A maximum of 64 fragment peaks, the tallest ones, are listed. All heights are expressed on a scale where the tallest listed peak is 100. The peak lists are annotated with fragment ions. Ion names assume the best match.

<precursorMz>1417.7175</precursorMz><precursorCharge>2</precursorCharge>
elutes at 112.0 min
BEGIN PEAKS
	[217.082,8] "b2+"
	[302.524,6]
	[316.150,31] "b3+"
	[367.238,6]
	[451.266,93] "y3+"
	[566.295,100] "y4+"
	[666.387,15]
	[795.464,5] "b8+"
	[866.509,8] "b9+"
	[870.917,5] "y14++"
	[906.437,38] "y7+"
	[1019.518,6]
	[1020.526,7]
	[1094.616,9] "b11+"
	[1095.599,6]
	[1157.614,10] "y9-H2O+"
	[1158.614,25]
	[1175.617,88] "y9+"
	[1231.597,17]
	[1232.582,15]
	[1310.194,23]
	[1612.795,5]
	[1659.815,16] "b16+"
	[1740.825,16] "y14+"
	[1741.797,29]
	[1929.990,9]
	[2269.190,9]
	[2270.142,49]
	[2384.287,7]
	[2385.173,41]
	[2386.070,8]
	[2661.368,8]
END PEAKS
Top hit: TDVLPVGLALDEFSSDIRPQDDLYR
Estimated probability: 90%
Calculated mass: 2833.4134 Da; Mass error: +2.5 ppm; Matched intensity: 59%; Order not fixed by the main ion series: T1-D2, L4-L8, L10-D11, E12-D16, I17-R18, P19-D21, L23-R25

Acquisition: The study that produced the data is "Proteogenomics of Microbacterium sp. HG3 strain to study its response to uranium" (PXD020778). Sample origin: Microbacterium sp. Sample conditions: strain: HG3. Digested with trypsin. Acquisition was done on Q Exactive HF.